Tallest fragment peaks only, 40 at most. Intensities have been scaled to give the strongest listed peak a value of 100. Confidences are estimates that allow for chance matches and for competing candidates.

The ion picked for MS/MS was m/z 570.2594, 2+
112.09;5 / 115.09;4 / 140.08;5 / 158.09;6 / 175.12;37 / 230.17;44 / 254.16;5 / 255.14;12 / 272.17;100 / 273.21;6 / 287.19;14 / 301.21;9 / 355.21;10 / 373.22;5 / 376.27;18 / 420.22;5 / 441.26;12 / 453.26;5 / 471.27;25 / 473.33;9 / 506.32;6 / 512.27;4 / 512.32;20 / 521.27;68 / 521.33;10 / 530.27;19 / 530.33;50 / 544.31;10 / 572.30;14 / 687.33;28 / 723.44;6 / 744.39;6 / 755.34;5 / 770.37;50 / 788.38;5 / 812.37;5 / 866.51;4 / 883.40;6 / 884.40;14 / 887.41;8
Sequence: [+229.1629]-GPGMDT[+79.9663]PR
Posterior probability: 99%
Molecular formula: C41[13C]4H76N12[15N]O17PS
Monoisotopic mass: 1138.5045 Da
Backbone bonds with an ion: 6 of 7
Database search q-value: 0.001
Residues whose order the peaks leave open: P2-G3
Fragment annotation:
175.12  y1
272.17  y2
287.19  b1
441.26  b3
572.30  b4
687.33  b5
158.09  y1-NH3
254.16  y2-H2O
255.14  y2-NH3
355.21  y3-H3PO4
755.34  y7-H3PO4
770.37  b6-H3PO4
544.31  a4
521.27  precursor-H3PO4^2+
112.09  imm(R-NH3)
230.17  cleaved tag

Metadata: Sample from Chlamydomonas reinhardtii. Recorded for this sample: method: TMT 6-plex, Q Exactive Plus. Cleavage enzyme: trypsin. Tandem mass spectra were obtained by HCD.